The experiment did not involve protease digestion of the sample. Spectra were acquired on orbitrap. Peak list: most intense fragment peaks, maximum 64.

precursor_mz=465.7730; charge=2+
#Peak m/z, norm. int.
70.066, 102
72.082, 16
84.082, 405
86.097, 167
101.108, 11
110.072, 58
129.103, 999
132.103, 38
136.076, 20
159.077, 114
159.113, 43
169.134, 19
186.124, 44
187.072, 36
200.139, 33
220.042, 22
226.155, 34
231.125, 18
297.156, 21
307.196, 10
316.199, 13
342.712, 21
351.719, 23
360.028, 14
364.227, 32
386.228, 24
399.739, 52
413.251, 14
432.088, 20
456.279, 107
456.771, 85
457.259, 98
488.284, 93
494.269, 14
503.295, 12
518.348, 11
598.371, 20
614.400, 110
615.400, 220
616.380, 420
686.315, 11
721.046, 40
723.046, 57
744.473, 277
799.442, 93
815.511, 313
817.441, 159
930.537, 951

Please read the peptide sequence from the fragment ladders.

The precursor, m/z 465.7730 with charge state 2+, has neutral mass 929.531 Da.

y ladder, starting at 19.018 for water plus a proton, read from the C-terminus:
y1 132.103: +113.085 = L/I
y ion 488.284: +356.181 = residues left unassigned
y ion 616.380: +128.096 = K
y ion 744.473: +128.093 = K
y ion 815.511: +71.038 = A
Step from the final y ion to the whole peptide (MH+): 115.03 = D

b ions in order from the N-terminus, measured from a proton (1.007):
b ion 187.072: +186.065 = a gap that could be W, or A + D, or E + G
b ion 799.442: +612.370 = residues left unassigned
Mass difference, last b ion to MH+ minus H2O: 113.09 = L/I

These singly charged ions give only part of the sequence: DAKK[356.181]L. L = Leu or Ile.

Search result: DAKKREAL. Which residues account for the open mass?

The gap of 356.181 is REA, calculated 356.181.
Whole peptide: calculated 929.529 Da, measured 929.531.

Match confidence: very strong
Fragment ions:
imm(K-NH3)	84.082
imm(L/I)	86.097
imm(K)	101.108
y1+	132.103
a2+	159.077
b2+	187.072
b3-H2O+	297.156
y6-NH3++	364.227
precursor-H2O++	456.771
precursor-NH3++	457.259
y4+	488.284
y5-H2O+	598.371
y5+	616.380
y6+	744.473
b7+	799.442
y7+	815.511
precursor+	930.537